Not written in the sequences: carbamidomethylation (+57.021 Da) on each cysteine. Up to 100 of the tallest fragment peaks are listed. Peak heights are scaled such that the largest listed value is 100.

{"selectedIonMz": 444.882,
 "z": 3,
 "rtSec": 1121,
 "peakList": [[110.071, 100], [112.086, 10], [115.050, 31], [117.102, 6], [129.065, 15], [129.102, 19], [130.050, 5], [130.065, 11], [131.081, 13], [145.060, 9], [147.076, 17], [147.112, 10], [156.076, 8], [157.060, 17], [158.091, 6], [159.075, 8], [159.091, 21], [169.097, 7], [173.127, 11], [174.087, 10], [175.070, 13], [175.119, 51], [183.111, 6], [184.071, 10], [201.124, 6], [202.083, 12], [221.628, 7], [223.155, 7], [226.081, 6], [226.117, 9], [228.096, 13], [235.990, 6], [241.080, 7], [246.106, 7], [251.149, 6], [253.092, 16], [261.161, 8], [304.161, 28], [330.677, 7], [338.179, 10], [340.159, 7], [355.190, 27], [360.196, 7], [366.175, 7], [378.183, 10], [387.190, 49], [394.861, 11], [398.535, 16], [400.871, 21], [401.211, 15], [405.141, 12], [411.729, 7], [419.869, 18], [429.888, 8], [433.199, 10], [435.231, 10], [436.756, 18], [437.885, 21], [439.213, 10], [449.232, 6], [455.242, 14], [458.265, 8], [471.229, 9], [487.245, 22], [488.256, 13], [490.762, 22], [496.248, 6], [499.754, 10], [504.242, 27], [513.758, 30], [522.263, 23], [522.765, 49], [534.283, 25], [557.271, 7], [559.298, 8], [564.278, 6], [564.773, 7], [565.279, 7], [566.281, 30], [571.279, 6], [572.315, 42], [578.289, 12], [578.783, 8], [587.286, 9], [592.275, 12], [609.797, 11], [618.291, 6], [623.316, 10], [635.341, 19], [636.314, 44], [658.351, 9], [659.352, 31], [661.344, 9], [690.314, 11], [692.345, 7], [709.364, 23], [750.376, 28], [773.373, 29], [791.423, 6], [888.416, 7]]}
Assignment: GGSSASLHNSLM[+15.9949]R
Conf.: very strong
Chemical formula: C52H89N19O20S | Backbone bonds with an ion: 8 of 12 | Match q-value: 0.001 | Stretches of unproven order: S6-L7, S10-M12
Peak annotations: [(110.071, "imm. H"), (112.086, "imm. R-NH3"), (115.050, "b2"), (158.091, "y1-NH3"), (174.087, "a3"), (175.119, "y1"), (184.071, "b3-H2O"), (202.083, "b3"), (340.159, "b8-H2O²⁺"), (355.190, "y6-CH4SO²⁺"), (378.183, "y6-H2O²⁺"), (387.190, "y6²⁺"), (487.245, "y8²⁺"), (513.758, "y9-H2O²⁺"), (522.263, "y4"), (522.765, "y9²⁺"), (534.283, "y10-CH4SO²⁺"), (557.271, "y10-H2O²⁺"), (566.281, "y10²⁺"), (572.315, "y5-CH4SO"), (609.797, "y11²⁺"), (636.314, "y5"), (773.373, "y6")]

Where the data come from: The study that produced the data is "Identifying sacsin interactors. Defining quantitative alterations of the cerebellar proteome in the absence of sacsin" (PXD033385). The study covers Homo sapiens and Mus musculus. Protease used: trypsin. Fragmentation mode: HCD.